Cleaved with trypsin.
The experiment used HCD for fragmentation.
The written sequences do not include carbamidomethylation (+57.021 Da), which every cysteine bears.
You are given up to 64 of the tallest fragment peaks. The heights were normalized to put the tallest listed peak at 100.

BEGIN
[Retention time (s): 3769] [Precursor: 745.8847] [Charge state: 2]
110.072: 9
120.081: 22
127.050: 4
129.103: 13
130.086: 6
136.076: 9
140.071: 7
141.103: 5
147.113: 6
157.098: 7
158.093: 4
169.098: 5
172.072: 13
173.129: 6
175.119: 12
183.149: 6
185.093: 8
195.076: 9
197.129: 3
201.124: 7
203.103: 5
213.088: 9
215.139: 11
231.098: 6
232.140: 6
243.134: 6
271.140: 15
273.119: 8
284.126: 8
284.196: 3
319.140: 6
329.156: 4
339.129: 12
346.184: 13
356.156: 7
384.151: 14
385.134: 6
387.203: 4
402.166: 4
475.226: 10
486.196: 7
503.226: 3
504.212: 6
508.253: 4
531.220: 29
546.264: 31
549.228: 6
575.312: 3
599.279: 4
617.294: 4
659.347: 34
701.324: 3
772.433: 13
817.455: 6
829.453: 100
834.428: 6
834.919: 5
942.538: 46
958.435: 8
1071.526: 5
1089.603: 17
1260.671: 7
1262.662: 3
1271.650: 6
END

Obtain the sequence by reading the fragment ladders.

Neutral mass 1489.755 Da (precursor m/z 745.8847, 2+).

The y series is read from the C-terminus and starts from water plus a proton (19.018):
y1 175.119: +156.101 = R
y2 232.140: +57.021 = G
y3 346.184: +114.044 = N
y4 475.226: +129.042 = E
y5 546.264: +71.038 = A
y6 659.347: +113.083 = L/I
y7 772.433: +113.086 = L/I
y8 829.453: +57.020 = G
y9 942.538: +113.085 = L/I
y10 1089.603: +147.065 = F
y12 1260.671: +171.068 = a mass that would fit G + N
Spacing between the final y ion and MH+: 230.09 = a mass that would fit E + T, or M + V

b ladder, starting at 1.007 for a proton, read from the N-terminus:
b2 231.098: +230.091 = a mass that would fit E + T, or M + V
b4 402.166: +171.068 = a mass that would fit G + N
b5 549.228: +147.062 = F

What the steps support is <230.091><171.068>FLGLLAENGR; they leave the rest open. L is written for L/I.

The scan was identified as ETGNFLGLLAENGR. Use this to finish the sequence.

Gap 230.091 -> ET (230.090)
Gap 171.068 -> GN (171.064)
Calculated mass 1489.753 Da; observed 1489.755 Da.

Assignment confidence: 0.99
Peak annotations: 120.081 (immonium F), 158.093 (y1-NH3), 172.072 (internal-GN), 175.119 (y1), 203.103 (a2), 213.088 (b2-H2O), 231.098 (b2), 232.140 (y2), 273.119 (internal-TGN), 284.196 (internal-LGL), 319.140 (internal-GNF), 329.156 (y3-NH3), 346.184 (y3), 384.151 (b4-H2O), 385.134 (b4-NH3), 402.166 (b4), 475.226 (y4), 531.220 (b5-H2O), 546.264 (y5), 549.228 (b5), 659.347 (y6), 701.324 (b7-H2O), 772.433 (y7), 829.453 (y8), 942.538 (y9), 1089.603 (y10), 1260.671 (y12)
Probably mixed in: GVNMPAPADISLIHMDAIESR (3+), giving 157.098 (b2), 271.140 (b3), 575.312 (y5), 1071.526 (y9), 1271.650 (y11)